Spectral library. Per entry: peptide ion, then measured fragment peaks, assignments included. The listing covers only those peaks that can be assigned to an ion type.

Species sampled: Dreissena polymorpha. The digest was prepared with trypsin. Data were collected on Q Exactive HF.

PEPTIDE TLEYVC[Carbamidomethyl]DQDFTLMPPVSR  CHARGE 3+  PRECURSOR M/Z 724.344
175.119 8 y1
187.144 35 a2
197.129 3 b2-18
215.139 17 b2
229.640 4 y4^2
243.135 1 LE internal
244.093 4 DQ internal
245.127 1 y2-17
262.152 2 y2
265.119 2 EY-28 internal
276.066 5 C[Carbamidomethyl]D internal
278.166 16 y5^2
293.113 3 EY internal
294.181 3 PPV internal
344.181 12 b3
359.120 2 DQD internal
381.215 2 PPVS internal
404.124 4 C[Carbamidomethyl]DQ internal
458.273 16 y4
479.253 2 a4
507.247 7 b4
519.150 11 C[Carbamidomethyl]DQD internal
537.315 4 y5-18
538.299 8 y5-17
555.325 100 y5
578.319 2 a5
588.303 3 b5-18
606.313 5 b5
668.355 2 y6-18
686.365 28 y6
799.449 17 y7
900.500 13 y8
1047.568 3 y9
1124.455 5 b9
1162.582 1 y10
1354.561 2 b11-18
Assignment confidence: 0.99

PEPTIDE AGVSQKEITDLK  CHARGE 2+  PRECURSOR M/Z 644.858
101.071 6 a2
102.055 19 imm. E
129.066 7 b2
129.102 92 y1-18
130.086 42 y1-17
147.113 70 y1
228.134 18 b3
242.187 8 y2-18
260.197 100 y2
315.166 8 b4
476.272 9 y4
531.294 25 y9^2
580.830 6 y10^2
718.399 19 y6
813.447 8 b8
974.549 7 y8
1029.521 26 b10
1061.588 24 y9
Assignment confidence: 0.99

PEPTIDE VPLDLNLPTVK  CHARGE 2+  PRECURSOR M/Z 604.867
84.081 31 imm. K-17
86.097 100 imm. L/I
129.102 58 y1-18
130.086 15 y1-17
147.113 25 y1
169.134 31 a2
197.128 26 b2
326.171 27 PLD internal
343.162 15 DLN internal
426.272 5 y4-18
439.253 6 PLDL internal
444.283 44 y4
555.330 40 y10^2
557.367 5 y5
666.378 13 PLDLNL internal
671.406 15 y6
765.448 4 b7
784.496 14 y7
899.518 52 y8
1012.603 36 y9
Assignment confidence: 0.99

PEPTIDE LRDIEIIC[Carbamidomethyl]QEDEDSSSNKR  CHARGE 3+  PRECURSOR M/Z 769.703
175.119 28 y1
289.096 10 C[Carbamidomethyl]Q internal
504.284 13 y4
591.322 9 y5
627.347 53 b5
678.351 45 y6
740.430 100 b6
793.383 31 y7
825.525 15 a7
853.514 80 b7
922.416 27 y8
1037.450 47 y9
1148.478 9 y10-18
1166.494 30 y10
1277.536 13 y11-17
Assignment confidence: 0.99

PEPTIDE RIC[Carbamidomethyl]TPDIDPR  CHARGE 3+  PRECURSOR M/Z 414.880
86.097 21 imm. L/I
112.087 3 imm. R-17
133.043 3 imm. C(cam)
175.119 15 y1
185.092 2 PD-28 internal
213.087 11 PD internal
215.615 4 b3^2
242.198 4 a2
254.161 3 y2-18
255.145 5 y2-17
270.192 9 b2
272.171 100 y2
402.226 3 a3
430.222 10 b3
441.199 5 PDID internal
500.281 2 y4
503.275 14 a4
513.260 3 b4-18
531.270 10 b4
615.310 4 y5
712.356 4 y6
743.350 10 b6
Assignment confidence: 0.99

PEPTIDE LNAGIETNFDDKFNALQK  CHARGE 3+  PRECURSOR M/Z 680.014
143.118 27 GI-28 internal
147.113 21 y1
158.092 13 NA-28 internal
171.112 14 GI internal
186.087 30 NA internal
200.139 18 a2
211.108 48 b2-17
215.139 4 IE-28 internal
216.097 11 TN internal
228.134 100 b2
242.150 19 LQ internal
243.108 25 NAG internal
243.134 10 IE internal
257.160 26 y2-18
258.144 43 y2-17
262.117 8 NF internal
275.170 30 y2
282.144 10 b3-17
299.172 21 b3
327.129 12 ETN-18 internal
339.166 44 b4-17
345.140 5 ETN internal
356.193 5 b4
388.254 13 y3
459.293 13 y4
573.336 20 y5
670.335 8 y11^2
720.406 31 y6
720.863 21 y12^2
776.375 10 y13-18^2
785.383 22 y13^2
841.923 4 y14^2
848.503 20 y7
870.426 12 y15^2
905.945 9 y16^2
963.525 19 y8
1078.554 31 y9
1225.624 20 y10
1322.618 5 y11-17
1339.656 18 y11
1440.712 20 y12
1569.733 9 y13
Assignment confidence: 0.99